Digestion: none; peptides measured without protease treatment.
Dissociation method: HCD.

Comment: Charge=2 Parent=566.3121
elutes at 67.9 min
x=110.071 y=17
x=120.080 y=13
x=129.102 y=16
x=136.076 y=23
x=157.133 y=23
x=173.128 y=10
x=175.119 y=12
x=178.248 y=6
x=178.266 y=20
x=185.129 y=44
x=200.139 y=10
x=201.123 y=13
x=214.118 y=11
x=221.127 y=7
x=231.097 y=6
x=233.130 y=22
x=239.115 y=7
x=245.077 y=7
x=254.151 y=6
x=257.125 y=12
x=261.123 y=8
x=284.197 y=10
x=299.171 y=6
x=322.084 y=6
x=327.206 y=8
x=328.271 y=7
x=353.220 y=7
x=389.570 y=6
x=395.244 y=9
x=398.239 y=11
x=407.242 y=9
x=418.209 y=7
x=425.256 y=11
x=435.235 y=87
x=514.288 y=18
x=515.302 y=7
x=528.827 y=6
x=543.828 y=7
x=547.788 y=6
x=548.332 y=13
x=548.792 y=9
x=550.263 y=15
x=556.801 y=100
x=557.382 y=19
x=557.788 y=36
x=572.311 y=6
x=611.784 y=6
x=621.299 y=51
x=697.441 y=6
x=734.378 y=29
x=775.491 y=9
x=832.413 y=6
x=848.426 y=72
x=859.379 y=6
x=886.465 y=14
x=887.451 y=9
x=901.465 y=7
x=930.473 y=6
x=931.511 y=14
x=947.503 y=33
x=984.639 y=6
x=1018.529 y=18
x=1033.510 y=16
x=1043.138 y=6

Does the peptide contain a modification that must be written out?
None to report.

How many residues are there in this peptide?
Residues: 10.

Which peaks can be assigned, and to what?
y1+ +R (175.119); y3+ +PY (435.235); y4+ +D (550.263); y5+ +A (621.299); y6+ +L (734.378); y7+ +N (848.426); y8+ +V (947.503); y9+ +A (1018.529); b2+ +LA (185.129); b3+ +V (284.197); b4+ +N (398.239); y3-NH3+ (418.209); y8-NH3+ (930.473); a2+ (157.133); int(VN) (214.118); int(PY-CO) (233.130); int(PY) (261.123); int(NLA) (299.171); Y immonium (136.076)

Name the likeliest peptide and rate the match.
LAVNLADPYR 0.99

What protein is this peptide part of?
Transcription factor JunB (JUNB, P17275), residues 39 to 48.